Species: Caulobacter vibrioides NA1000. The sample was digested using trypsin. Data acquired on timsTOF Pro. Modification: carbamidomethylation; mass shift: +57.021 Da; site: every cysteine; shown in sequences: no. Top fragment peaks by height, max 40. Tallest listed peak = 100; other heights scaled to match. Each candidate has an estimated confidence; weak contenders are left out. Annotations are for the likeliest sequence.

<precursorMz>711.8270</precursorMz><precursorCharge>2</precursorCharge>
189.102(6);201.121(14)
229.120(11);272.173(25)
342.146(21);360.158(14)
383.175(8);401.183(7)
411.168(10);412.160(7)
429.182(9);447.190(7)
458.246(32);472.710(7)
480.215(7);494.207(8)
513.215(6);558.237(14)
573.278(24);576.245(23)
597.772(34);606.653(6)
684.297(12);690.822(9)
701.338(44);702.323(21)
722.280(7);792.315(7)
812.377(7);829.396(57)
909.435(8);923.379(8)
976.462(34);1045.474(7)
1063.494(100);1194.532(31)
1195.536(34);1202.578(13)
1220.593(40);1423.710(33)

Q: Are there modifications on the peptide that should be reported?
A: Negative.

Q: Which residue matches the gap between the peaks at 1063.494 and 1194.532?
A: The gap comes to 131.038. The residue that fits is methionine (M), residue mass 131.040.

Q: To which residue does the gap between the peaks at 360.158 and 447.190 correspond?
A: They sit 87.032 apart, and that matches serine (S) (residue mass 87.032).

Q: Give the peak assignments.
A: 272.173 = y2, 458.246 = y3, 573.278 = y4, 701.338 = y5, 829.396 = y6, 976.462 = y7, 1063.494 = y8, 1194.532 = y9, 597.772 = y9++, 229.120 = b2, 360.158 = b3, 447.190 = b4, 812.377 = y6-NH3, 480.215 = y7-NH3++, 1045.474 = y8-H2O, 342.146 = b3-H2O, 429.182 = b4-H2O, 576.245 = b5-H2O, 201.121 = a2, 494.207 = internal MSFQ, 1195.536 = y9 13C

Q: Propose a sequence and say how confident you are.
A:
1) EVMSFQQDWPR (confident)

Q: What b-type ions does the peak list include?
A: b2, b3 and b4.

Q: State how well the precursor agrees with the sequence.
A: The theoretical value, m/z 711.8272, yields a relative error of -0.2 ppm.

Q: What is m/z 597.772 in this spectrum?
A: The signal at m/z 597.772 is annotated y9++: the last 9 residues (MSFQQDWPR), charge 2+.

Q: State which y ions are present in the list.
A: y2, y3, y4, y5, y6, y7, y8 and y9.